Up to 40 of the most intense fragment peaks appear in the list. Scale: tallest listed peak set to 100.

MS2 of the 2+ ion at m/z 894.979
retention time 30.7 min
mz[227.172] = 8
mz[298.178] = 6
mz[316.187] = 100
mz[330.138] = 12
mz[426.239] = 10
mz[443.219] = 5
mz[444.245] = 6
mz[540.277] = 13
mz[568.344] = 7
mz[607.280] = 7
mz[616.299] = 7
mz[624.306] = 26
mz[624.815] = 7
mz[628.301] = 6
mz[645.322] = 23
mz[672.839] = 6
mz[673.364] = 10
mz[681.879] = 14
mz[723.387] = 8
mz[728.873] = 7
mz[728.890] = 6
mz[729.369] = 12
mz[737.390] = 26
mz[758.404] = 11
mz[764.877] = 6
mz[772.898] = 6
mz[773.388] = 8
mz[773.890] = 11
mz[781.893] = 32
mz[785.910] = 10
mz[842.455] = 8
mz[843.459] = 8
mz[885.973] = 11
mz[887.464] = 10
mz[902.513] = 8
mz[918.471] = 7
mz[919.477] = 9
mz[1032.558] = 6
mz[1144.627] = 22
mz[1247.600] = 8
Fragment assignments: 316.187 y3; 444.245 y4; 645.322 y6; 758.404 y7; 887.464 y8; 781.893 y14^2+; 227.172 b2; 902.513 b8; 1144.627 b10; 673.364 b12^2+; 737.390 b13^2+; 785.910 b14^2+; 842.455 b15^2+; 298.178 y3-18; 426.239 y4-18; 540.277 y5-18; 628.301 y6-17; 772.898 y14-18^2+; 773.388 y14-17^2+; 728.873 b13-17^2+; 885.973 p-18^2+; 330.138 SNQ internal; 729.369 b13-17^2+ 13C; 773.890 y14-17^2+ 13C
First choice: LLPQIHEAEISNQPLS
Posterior probability: 0.99
Other contenders: n/a
Chemical formula: C79H129N21O26
Theoretical neutral mass: 1787.9418 Da
Backbone bonds with an ion: 8 of 15
From protein: CUB and zona pellucida-like domain-containing protein 1 (Cuzd1, P70412)
Position in protein: 552-567
Taxon: Mus musculus
Precursor neutral mass: 1787.943 Da
Residues the ladder does not order: P3-A8, S11-N12

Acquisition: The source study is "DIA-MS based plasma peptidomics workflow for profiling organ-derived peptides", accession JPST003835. Species: Mus musculus. Sample conditions: material: pancreas; extract: endogenous peptide extract. The peptides under study were measured in the absence of a protease digestion step. Instrument = timsTOF HT.